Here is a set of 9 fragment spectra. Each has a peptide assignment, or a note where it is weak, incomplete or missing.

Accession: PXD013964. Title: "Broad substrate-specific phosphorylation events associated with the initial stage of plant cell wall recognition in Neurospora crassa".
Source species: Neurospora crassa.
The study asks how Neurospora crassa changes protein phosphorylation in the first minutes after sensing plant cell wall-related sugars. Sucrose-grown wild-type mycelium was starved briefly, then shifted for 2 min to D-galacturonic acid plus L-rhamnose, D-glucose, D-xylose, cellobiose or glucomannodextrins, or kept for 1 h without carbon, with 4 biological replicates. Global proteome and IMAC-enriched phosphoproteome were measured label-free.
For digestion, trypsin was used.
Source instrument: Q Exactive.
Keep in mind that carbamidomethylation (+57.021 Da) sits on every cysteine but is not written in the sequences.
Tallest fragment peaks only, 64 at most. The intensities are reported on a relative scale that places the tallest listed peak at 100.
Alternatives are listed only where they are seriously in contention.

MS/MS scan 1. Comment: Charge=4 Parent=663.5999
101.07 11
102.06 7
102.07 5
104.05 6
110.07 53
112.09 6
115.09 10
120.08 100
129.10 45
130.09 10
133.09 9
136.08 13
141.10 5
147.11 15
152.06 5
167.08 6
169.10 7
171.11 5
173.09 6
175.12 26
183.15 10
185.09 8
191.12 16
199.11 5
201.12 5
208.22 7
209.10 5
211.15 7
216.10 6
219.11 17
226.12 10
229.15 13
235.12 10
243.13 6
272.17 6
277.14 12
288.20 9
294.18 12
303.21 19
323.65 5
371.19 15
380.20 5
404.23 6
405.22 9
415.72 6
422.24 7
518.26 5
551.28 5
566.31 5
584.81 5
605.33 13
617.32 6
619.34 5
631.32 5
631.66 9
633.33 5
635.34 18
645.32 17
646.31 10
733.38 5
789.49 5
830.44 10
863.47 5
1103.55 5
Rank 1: KHLSLPLFPTTTIGS[Phospho]FPQTSEIR with an M+1 precursor
How sure: 50%
Could also be: KHLSLPLFPTTT[Phospho]IGSFPQTSEIR with an M+1 precursor [10%]; KHLSLPLFPT[Phospho]TTIGSFPQTSEIR with an M+1 precursor [5%]; KHLSLPLFPTT[Phospho]TIGSFPQTSEIR with an M+1 precursor [5%]
Measured neutral mass: 2650.370 Da (M+1 peak)
Fragment annotation (best match):
101.07  immonium Q
102.06  immonium E
110.07  immonium H
112.09  immonium R-NH3
120.08  immonium F
175.12  y1
288.20  y2
415.72  y7++
605.33  y5
631.32  y22++++
733.38  y6
789.49  b7
830.44  y7
1103.55  y10-H3PO4

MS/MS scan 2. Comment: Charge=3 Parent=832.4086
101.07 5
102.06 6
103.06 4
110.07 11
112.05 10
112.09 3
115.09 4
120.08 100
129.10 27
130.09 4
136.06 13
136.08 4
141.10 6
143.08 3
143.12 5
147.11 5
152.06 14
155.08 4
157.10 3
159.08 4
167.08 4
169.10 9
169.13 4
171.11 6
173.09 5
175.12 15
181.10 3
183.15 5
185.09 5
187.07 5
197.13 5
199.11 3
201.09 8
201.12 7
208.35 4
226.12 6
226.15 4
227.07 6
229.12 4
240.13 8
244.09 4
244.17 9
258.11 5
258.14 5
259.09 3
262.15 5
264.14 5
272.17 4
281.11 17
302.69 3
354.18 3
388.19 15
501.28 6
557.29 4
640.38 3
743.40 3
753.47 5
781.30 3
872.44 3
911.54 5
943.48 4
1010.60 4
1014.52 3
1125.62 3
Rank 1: RLAELGITGVDQEAAEELLGS[Phospho]SR with an M+1 precursor
How sure: 75%
Could also be: RLAELGITGVDQEAAEELLGSS[Phospho]R with an M+1 precursor [15%]; RLAELGITGVDQ[Deamidated]EAAEELLGS[Phospho]SR [5%]
Taxon: Neurospora crassa
Measured neutral mass: 2494.204 Da (M+1 peak)
Fragment annotation (best match):
101.07  immonium Q
102.06  immonium E
112.09  immonium R-NH3
175.12  y1
262.15  y2
388.19  y4-H3PO4
501.28  y5-H3PO4
640.38  b6
743.40  y7-H3PO4
753.47  b7
872.44  y8-H3PO4
911.54  b9
943.48  y9-H3PO4
1010.60  b10
1014.52  y10-H3PO4
1125.62  b11

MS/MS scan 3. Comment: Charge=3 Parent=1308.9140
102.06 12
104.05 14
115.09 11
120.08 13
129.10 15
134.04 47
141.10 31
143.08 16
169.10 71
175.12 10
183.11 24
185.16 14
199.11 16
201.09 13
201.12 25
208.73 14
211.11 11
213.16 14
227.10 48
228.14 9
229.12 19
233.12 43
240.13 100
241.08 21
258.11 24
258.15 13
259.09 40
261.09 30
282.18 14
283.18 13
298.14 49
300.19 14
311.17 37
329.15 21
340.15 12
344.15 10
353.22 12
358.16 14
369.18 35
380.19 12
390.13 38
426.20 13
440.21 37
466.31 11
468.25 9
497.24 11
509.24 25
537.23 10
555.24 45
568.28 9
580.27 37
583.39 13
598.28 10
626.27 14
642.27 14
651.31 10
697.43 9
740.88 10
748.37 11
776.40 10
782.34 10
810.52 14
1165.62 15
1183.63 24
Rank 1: LVSLGLNLDEEPEAAADAPAAAEGTPAAETGDS[Phospho]AM[Oxidation]EEVD with an M+2 precursor
How sure: 25%
Could also be: LVSLGLNLDEEPEAAADAPAAAEGT[Phospho]PAAETGDSAM[Oxidation]EEVD with an M+2 precursor [15%]; LVSLGLNLDEEPEAAADAPAAAEGTPAAET[Phospho]GDSAM[Oxidation]EEVD with an M+2 precursor [15%]
Measured neutral mass: 3923.720 Da (M+2 peak)
Fragment annotation (best match):
102.06  immonium E
104.05  immonium M
134.04  y1
185.16  a2
213.16  b2
233.12  y2
282.18  b3-H2O
300.19  b3
344.15  y3-H2O
583.39  b6
697.43  b7
810.52  b8
1165.62  b11-H2O
1183.63  b11

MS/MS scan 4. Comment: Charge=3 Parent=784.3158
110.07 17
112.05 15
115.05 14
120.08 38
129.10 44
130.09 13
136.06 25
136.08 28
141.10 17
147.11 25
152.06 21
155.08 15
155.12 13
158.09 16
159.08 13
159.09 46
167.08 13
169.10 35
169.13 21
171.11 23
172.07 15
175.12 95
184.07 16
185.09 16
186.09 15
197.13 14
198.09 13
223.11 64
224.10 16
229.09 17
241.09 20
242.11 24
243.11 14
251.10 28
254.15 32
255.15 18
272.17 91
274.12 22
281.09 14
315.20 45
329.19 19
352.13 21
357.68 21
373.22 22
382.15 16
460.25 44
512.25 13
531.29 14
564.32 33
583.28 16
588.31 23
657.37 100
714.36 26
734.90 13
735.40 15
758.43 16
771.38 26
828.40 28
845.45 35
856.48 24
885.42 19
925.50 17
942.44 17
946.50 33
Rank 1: SYSWMNAGAGGGGGGGGGGGS[Phospho]GASTPR with an M+1 precursor
How sure: 90%
Elemental formula: C91H137N32O38PS
Taxon: Neurospora crassa
Measured neutral mass: 2349.926 Da (M+1 peak)
Order taken from the database: S1-Y2, S3-S21
Fragment annotation:
136.08  immonium Y
158.09  y1-NH3
159.09  immonium W
172.07  internal-GGG
175.12  y1
186.09  internal-GAG
223.11  a2
229.09  internal-GGGG
243.11  internal-NAG
251.10  b2
255.15  y2-NH3
272.17  y2
357.68  y8-H3PO4++
373.22  y3
460.25  y4
531.29  y5
588.31  y6
714.36  y8-H3PO4
771.38  y9-H3PO4
828.40  y10-H3PO4
885.42  y11-H3PO4
942.44  y12-H3PO4

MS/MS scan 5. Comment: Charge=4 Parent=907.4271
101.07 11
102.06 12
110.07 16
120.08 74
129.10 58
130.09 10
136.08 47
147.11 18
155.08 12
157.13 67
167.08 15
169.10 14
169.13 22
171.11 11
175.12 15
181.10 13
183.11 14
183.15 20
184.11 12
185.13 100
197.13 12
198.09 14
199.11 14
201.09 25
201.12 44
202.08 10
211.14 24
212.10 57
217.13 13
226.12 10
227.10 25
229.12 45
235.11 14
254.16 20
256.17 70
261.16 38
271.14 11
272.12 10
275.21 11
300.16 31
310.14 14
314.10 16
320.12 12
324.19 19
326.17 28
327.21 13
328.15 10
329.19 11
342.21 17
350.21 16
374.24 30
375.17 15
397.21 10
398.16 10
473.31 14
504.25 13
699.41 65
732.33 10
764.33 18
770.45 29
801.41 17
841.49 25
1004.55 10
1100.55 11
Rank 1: IADFGLS[Phospho]NIMTDGNFLKTSCGSPNYAAPEVIGGK with an M+2 precursor
How sure: 30%
Could also be: IADFGLSNIMTDGNFLKTSCGS[Phospho]PNYAAPEVIGGK with an M+2 precursor [25%]; IADFGLSNIMT[Phospho]DGNFLKTSCGSPNYAAPEVIGGK with an M+2 precursor [15%]; IADFGLSNIMTDGNFLKTS[Phospho]CGSPNYAAPEVIGGK with an M+2 precursor [10%]
Measured neutral mass: 3625.679 Da (M+2 peak)
Fragment annotation (best match):
102.06  immonium E
120.08  immonium F
129.10  y1-H2O
130.09  y1-NH3
136.08  immonium Y
147.11  y1
157.13  a2
169.10  internal-AP
171.11  internal-GL
184.11  internal-PN-CO
185.13  b2
199.11  internal-PE-CO
201.12  internal-EV-CO
212.10  internal-PN
227.10  internal-PE
229.12  internal-EV
235.11  internal-YA
261.16  y3
300.16  b3
320.12  internal-DFG
326.17  internal-PEV
350.21  y7++
374.24  y4
375.17  internal-PNY
397.21  internal-APEV
473.31  y5
504.25  b5
699.41  y7
770.45  y8
841.49  y9
1004.55  y10

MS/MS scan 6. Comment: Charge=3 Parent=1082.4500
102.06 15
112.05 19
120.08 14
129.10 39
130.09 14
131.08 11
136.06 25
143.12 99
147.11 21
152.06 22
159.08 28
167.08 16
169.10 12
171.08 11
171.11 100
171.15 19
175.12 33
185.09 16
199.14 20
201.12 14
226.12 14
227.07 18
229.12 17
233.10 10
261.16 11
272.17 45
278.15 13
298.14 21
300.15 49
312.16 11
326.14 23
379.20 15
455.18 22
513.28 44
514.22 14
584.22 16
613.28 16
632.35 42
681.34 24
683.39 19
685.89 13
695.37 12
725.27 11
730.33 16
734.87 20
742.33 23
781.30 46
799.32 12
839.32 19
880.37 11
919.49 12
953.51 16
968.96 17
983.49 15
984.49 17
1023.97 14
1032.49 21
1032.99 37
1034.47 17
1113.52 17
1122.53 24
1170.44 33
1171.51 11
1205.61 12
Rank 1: unassigned
Measured neutral mass: 3244.328 Da

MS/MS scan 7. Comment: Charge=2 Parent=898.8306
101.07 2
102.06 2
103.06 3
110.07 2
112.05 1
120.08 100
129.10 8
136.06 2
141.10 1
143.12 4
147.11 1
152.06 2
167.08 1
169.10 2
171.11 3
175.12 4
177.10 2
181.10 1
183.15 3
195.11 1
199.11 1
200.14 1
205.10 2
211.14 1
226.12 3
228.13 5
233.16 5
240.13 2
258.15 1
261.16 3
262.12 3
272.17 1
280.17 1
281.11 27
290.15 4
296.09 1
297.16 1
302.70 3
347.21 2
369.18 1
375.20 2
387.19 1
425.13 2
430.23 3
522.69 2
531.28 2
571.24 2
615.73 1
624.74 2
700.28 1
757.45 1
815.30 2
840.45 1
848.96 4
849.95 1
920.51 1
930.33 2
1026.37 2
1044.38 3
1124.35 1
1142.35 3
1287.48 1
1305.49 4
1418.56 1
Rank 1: KEES[Phospho]DEDDGGFGGLFD
How sure: 99%
Elemental formula: C72H102N17O35P
Mass error: +0.3 ppm
Taxon: Neurospora crassa
Measured neutral mass: 1795.647 Da
Order taken from the database: K1-E2, S4-G10, F11-L14, F15-D16
Fragment annotation:
102.06  immonium E
120.08  immonium F
143.12  internal-GL-CO
171.11  internal-GL
177.10  internal-GF-CO
205.10  internal-GF
228.13  internal-GGL
233.16  internal-LF-CO
240.13  b2-H2O
258.15  b2
261.16  internal-LF
262.12  internal-GGF
281.11  y2
369.18  b3-H2O
375.20  internal-FGGL
387.19  b3
522.69  b10-H3PO4++
571.24  b5-H3PO4
624.74  b12-H3PO4++
700.28  b6-H3PO4
815.30  b7-H3PO4
930.33  b8-H3PO4
1044.38  b10-H3PO4
1124.35  b10-H2O
1142.35  b10
1305.49  b13-H3PO4
1418.56  b14-H3PO4

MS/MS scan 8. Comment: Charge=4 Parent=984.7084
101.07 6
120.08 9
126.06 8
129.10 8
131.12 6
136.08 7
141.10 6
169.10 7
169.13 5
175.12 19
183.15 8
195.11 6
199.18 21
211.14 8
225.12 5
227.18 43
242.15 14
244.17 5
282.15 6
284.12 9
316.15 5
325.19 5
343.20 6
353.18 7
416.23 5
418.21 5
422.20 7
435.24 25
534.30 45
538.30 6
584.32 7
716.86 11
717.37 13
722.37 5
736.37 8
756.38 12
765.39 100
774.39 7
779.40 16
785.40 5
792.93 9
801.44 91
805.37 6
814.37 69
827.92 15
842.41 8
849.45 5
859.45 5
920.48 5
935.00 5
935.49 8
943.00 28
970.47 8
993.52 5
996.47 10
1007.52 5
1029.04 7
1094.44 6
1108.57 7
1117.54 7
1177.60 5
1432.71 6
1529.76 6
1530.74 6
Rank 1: IQTYDNQTQS[Phospho]GTSTSGQATPADPAGGQISLRPAQHNR with an M+2 precursor
How sure: 10%
Could also be: IQTYDNQTQSGTS[Phospho]TSGQATPADPAGGQISLRPAQHNR with an M+2 precursor [10%]; IQTYDNQT[Phospho]QSGTSTSGQATPADPAGGQISLRPAQHNR with an M+2 precursor [10%]; IQTYDNQTQSGTSTS[Phospho]GQATPADPAGGQISLRPAQHNR with an M+2 precursor [10%]
Measured neutral mass: 3934.804 Da (M+2 peak)
Fragment annotation (best match):
101.07  immonium Q
136.08  immonium Y
175.12  y1
225.12  b2-NH3
242.15  b2
284.12  internal-PAD
325.19  b3-H2O
343.20  b3
722.37  y6
792.93  y15-NH3++
801.44  y15++
943.00  y18++
993.52  y19++
1029.04  y20++

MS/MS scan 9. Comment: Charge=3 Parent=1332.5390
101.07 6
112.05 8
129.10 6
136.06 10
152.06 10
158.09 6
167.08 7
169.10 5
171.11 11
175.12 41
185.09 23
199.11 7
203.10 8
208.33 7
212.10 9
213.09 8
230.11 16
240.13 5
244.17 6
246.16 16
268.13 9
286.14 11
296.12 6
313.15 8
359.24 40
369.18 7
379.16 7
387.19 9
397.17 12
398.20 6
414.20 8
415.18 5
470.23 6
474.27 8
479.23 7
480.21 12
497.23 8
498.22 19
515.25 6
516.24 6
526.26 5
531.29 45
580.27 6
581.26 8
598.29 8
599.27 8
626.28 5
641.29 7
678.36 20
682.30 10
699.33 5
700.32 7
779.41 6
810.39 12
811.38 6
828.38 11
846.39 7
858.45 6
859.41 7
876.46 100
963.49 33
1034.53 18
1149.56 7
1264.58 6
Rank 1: QTTTTTT[Phospho]EPTAQQDQESNDNNDDDDDASPTFGDLAR with an M+1 precursor
How sure: 35%
Could also be: QTTTTT[Phospho]TEPTAQQDQESNDNNDDDDDASPTFGDLAR with an M+1 precursor [20%]; QTTTTTTEPT[Phospho]AQQDQESNDNNDDDDDASPTFGDLAR with an M+1 precursor [15%]; QTTTTTTEPTAQQDQES[Phospho]NDNNDDDDDASPTFGDLAR with an M+1 precursor [10%]
Measured neutral mass: 3994.595 Da (M+1 peak)
Fragment annotation (best match):
101.07  a1
158.09  y1-NH3
167.08  internal-SP-H2O
171.11  internal-PT-CO
175.12  y1
185.09  internal-SP
199.11  internal-PT
203.10  internal-TT
212.10  b2-H2O
213.09  b2-NH3
230.11  b2
246.16  y2
268.13  internal-SPT-H2O
286.14  internal-SPT
313.15  b3-H2O
359.24  y3
398.20  internal-PTAQ
414.20  b4-H2O
415.18  b4-NH3
474.27  y4
515.25  b5-H2O
516.24  b5-NH3
531.29  y5
641.29  internal-PTAQQD
678.36  y6
779.41  y7
846.39  b8-H3PO4
858.45  y8-H2O
876.46  y8
963.49  y9
1034.53  y10
1149.56  y11
1264.58  y12